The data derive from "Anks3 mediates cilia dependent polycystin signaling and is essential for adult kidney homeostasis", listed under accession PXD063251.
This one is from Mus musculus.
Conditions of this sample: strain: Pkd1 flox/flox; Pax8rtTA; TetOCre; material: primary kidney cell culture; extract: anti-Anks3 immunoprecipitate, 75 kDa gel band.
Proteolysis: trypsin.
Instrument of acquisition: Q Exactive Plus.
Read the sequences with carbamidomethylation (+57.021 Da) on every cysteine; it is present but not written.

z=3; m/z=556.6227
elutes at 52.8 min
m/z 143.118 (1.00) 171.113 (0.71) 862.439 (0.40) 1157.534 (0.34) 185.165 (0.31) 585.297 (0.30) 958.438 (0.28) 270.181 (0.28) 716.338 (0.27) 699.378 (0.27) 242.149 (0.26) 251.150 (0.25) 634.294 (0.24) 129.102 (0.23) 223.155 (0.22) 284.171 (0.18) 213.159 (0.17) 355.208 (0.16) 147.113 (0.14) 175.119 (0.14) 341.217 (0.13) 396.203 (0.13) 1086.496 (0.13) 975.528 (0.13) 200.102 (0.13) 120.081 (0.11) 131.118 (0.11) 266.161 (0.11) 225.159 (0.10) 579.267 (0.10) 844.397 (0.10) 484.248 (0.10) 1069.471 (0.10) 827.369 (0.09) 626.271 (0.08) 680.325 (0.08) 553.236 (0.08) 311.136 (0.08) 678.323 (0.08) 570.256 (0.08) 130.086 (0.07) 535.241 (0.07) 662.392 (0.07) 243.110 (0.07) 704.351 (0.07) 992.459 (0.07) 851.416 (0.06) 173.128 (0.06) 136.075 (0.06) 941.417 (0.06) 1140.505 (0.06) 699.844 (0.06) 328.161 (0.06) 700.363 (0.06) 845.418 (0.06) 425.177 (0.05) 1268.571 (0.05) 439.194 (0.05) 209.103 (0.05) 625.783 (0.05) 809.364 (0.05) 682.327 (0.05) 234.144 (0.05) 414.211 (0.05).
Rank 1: AVVLQAQNQMTEAHK
P(correct): 0.99
Theoretical neutral mass: 1666.8461 Da; Bond coverage: 12 of 14; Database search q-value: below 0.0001; Source protein: Anaphase-promoting complex subunit 5 (Anapc5, Q8BTZ4); Position in protein: 533-547; Order not shown by the fragments: A1-V2, L4-Q5
Identified fragments: y1-H2O at 129.102, y1-NH3 at 130.086, a2 at 143.118, y1 at 147.113, b2 at 171.113, int(VL-CO) at 185.165, int(QA) at 200.102, int(AH) at 209.103, int(VL) at 213.159, int(LQ) at 242.149, int(QN) at 243.110, y2-H2O at 266.161, b3 at 270.181, y2 at 284.171, int(QAQ) at 328.161, int(VLQ) at 341.217, y3 at 355.208, int(TEAH) at 439.194, y4 at 484.248, y9-NH3++ at 535.241, y10++ at 579.267, y5 at 585.297, y11-H2O++ at 634.294, y12++ at 699.844, y6 at 716.338, y7-NH3 at 827.369, y7 at 844.397, y8-NH3 at 941.417, y8 at 958.438, y9-NH3 at 1069.471, y9 at 1086.496, y10-NH3 at 1140.505, y10 at 1157.534, y11-NH3 at 1268.571